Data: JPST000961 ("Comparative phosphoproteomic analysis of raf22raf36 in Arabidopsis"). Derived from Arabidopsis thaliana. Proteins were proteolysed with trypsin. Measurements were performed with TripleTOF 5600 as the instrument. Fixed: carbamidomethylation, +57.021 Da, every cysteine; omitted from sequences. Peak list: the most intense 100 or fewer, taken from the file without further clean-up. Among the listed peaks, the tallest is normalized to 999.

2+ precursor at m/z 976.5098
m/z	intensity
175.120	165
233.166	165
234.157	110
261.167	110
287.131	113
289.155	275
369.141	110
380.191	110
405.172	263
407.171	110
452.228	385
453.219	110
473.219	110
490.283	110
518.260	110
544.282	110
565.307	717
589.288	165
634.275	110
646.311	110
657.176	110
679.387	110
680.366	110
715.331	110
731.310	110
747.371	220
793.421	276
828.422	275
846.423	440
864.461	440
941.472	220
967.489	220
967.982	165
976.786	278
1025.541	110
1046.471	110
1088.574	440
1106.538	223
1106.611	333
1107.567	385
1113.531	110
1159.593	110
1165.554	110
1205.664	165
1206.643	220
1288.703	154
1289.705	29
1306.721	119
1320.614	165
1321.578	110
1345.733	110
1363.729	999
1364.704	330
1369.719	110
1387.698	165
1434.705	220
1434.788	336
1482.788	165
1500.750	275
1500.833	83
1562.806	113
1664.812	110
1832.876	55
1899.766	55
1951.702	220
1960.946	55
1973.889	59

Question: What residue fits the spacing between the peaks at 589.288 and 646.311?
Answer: The difference is 57.023, which corresponds to glycine (G), residue mass 57.021.

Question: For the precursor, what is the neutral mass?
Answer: Subtract 1.00728 from the m/z and multiply the result by 2: 1951.005 Da.

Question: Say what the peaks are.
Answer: y1 (175.120), y3 (452.228), y4 (565.307), y6 (793.421), y7 (864.461), y10 (1205.664), y11 (1306.721), y12 (1363.729), y13 (1434.788), y14 (1562.806), b4 (518.260), b5 (589.288), b6 (646.311), b7 (747.371), b8 (846.423), b10 (1088.574), b11 (1159.593), b13 (1387.698), y11-18 (1288.703), y12-18 (1345.733), b8-18 (828.422), b13-18 (1369.719), b14-18 (1482.788), a2 (233.166), prec-18(2+) (967.489), y11-18 M+1 (1289.705)

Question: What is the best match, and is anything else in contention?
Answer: LFEQAGTVEIAEVIYNR [very strong, 99%]

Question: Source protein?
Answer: 31 kDa ribonucleoprotein, chloroplastic (CP31A, Q04836), residues 169 to 185 (not unique: other genes encoding it, 2).

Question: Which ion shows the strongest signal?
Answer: m/z 1363.729 represents y12, namely the last 12 residues (GTVEIAEVIYNR), charge 1+.

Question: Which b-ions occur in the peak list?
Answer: b4, b5, b6, b7, b8, b10, b11 and b13.